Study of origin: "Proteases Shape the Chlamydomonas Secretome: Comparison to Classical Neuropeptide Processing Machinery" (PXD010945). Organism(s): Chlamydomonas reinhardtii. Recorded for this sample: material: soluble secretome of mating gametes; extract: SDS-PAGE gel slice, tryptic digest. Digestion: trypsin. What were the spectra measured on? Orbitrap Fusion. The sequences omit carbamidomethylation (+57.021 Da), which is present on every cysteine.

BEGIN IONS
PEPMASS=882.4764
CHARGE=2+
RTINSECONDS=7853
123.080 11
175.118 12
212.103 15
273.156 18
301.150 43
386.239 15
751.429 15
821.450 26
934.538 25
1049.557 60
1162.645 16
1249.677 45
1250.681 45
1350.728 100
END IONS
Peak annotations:
1350.728,y12
1049.557,y9
1250.681,y11 13C
1249.677,y11
301.150,b4
821.450,y7
934.538,y8
273.156,a4
1162.645,y10
212.103,b3-18
175.118,y1
Rank 1: ATGAITSIDLASFELVR
Conf.: 99%
PTMs: none
Calculated monoisotopic mass: 1762.9465 Da
Backbone bonds with an ion: 8 of 16
From protein: Carbohydrate kinase PfkB domain-containing protein (CHLRE_07g331800v5, A0A2K3DJZ6)
Protein's organism: Chlamydomonas reinhardtii
Residues whose order the peaks leave open: A1-A4, A11-V16